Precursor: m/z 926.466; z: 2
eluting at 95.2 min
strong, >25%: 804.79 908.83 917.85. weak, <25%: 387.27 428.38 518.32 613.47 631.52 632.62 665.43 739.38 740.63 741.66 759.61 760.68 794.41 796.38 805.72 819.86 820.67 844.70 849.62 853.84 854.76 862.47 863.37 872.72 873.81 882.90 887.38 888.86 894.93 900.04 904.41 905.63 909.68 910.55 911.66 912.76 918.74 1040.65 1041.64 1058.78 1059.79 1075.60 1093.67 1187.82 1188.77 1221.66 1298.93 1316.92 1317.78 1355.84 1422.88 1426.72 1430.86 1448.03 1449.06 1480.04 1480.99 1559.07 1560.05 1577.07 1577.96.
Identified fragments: y5+ = 631.52; y6+ +K = 759.61; y7+ +I = 872.72; y8+ +E[Carbamidomethyl] = 1058.78; y9+ +E = 1187.82; y10+ +E = 1316.92; y11+ +Y = 1480.04; y11++ = 740.63; y12++ +K = 804.79; b5+ = 665.43; b6+ +E = 794.41; b8+ +E[Carbamidomethyl]I = 1093.67; b9+ +K = 1221.66; b11+ +LL = 1448.03; b12+ +E = 1577.07; b13++ +E = 853.84; y3-H2O+ = 387.27; y5-H2O+ = 613.47; y10-H2O+ = 1298.93; b8-H2O+ = 1075.60; b11-NH3+ = 1430.86; b4-H2O+ or y4+ = 518.32; p-H2O++ = 917.85; y5+ M+1 = 632.62; y9+ M+1 = 1188.77; b11+ M+1 = 1449.06; y11+ M+1 = 1480.99; b12+ M+1 = 1577.96
Possible identities:
* EDKYEEE[Carbamidomethyl]IKLLEEK - 90%
Formula: C81H130N18O31 | Calculated mass: 1850.9149 Da | Share of listed intensity explained: 56% | Backbone bonds with an ion: 11 of 13 | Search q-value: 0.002 | From protein: Tropomyosin beta chain (TPM2, P07951) | Protein positions: 218-231 | Observed mass: 1850.917 Da | Residues whose order the peaks leave open: E1-D2

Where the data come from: The sample was taken from Homo sapiens. Recorded for this sample: material: carotid atherosclerotic plaque tissue; clinical group: carotid atherosclerosis; method: SDS-PAGE in-gel tryptic digest, label-free LC-MS/MS; fraction: gel band 14. Digestion was done with trypsin. Which fragmentation method? CID. Fragments were measured at unit resolution, so match them within 0.5 m/z.